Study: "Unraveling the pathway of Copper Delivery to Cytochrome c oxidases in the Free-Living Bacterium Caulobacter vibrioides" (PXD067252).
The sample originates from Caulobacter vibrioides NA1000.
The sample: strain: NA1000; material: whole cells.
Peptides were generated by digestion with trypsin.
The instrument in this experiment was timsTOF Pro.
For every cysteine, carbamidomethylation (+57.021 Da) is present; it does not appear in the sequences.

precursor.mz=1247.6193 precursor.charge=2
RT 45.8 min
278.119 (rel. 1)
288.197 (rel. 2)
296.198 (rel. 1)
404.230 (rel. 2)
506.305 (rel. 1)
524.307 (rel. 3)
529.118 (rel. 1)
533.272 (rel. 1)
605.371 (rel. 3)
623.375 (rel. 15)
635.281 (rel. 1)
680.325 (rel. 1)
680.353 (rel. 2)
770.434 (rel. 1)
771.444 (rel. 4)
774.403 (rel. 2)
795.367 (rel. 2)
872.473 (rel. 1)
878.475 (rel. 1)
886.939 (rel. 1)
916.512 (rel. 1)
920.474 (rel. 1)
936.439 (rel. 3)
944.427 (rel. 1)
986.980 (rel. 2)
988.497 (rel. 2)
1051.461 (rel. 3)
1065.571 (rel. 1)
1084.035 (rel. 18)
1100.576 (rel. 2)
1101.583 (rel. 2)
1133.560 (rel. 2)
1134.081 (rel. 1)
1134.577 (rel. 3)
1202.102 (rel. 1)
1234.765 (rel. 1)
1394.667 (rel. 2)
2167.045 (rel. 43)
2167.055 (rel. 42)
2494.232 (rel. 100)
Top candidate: EVVPVVFCGLFPVDAADFEDLR - fairly confident, 90%
PTMs: only the fixed ones | Elemental formula: C115H172N26O34S | Cleavages seen: 8 of 21 | Protein: Elongation factor 4 (lepA, B8H2Z7) | Position in protein: 295-316 | Precursor neutral mass: 2493.224 Da
Assignments:
ion	m/z
p	2494.232
y19	2167.055
y19^2	1084.035
b6	623.375
y9	1051.461
y8	936.439
b5	524.307
b6-18	605.371
y20^2	1133.560
y12	1394.667
b10 iso1	1101.583
b10	1100.576
b5-18	506.305
b7	770.434
internal VVP	296.198